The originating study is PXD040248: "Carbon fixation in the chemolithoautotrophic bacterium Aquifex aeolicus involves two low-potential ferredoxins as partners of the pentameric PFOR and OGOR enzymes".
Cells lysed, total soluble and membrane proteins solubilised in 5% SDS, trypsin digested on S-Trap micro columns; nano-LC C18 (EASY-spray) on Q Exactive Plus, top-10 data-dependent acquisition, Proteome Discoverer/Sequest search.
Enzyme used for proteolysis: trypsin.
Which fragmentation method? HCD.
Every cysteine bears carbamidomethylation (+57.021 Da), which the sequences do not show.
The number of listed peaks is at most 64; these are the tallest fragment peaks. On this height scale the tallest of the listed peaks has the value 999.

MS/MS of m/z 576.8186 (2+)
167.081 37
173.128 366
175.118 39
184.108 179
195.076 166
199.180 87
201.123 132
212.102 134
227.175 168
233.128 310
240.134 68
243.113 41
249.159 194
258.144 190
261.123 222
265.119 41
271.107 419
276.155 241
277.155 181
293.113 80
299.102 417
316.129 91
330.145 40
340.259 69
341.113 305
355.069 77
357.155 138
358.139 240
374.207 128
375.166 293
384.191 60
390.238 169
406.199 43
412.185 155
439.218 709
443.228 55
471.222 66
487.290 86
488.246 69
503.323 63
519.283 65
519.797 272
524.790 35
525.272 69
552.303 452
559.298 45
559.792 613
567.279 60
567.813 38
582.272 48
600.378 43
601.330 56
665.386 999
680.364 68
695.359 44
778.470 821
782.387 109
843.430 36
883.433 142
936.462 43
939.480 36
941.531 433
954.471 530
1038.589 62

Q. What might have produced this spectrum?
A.
1. NPYILIYEK | 0.99

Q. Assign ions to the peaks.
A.
m/z 184.108: a(2)
m/z 195.076: b(2)-17
m/z 199.180: IL-28 internal
m/z 212.102: b(2)
m/z 227.175: IL internal
m/z 233.128: PY-28 internal
m/z 249.159: YI-28 internal
m/z 258.144: y(2)-18
m/z 261.123: PY internal
m/z 265.119: YE-28 internal
m/z 276.155: y(2)
m/z 277.155: YI internal
m/z 293.113: YE internal
m/z 340.259: ILI internal
m/z 357.155: b(3)-18
m/z 358.139: b(3)-17
m/z 374.207: PYI internal
m/z 375.166: b(3)
m/z 390.238: YIL internal
m/z 406.199: IYE internal
m/z 439.218: y(3)
m/z 471.222: b(4)-17
m/z 487.290: PYIL internal
m/z 488.246: b(4)
m/z 503.323: YILI internal
m/z 519.283: LIYE internal
m/z 519.797: y(8)^2
m/z 552.303: y(4)
m/z 567.813: p-18^2
m/z 600.378: PYILI internal
m/z 601.330: b(5)
m/z 665.386: y(5)
m/z 778.470: y(6)
m/z 941.531: y(7)
m/z 1038.589: y(8)

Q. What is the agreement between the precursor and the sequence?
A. Theory gives m/z 576.8186; the error is then 0.0 ppm.

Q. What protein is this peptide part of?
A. Chaperonin GroEL (groEL, O67943), residues 217 to 225.

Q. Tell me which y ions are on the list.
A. y2, y3, y4, y5, y6, y7 and y8.

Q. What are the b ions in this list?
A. b2, b3, b4 and b5.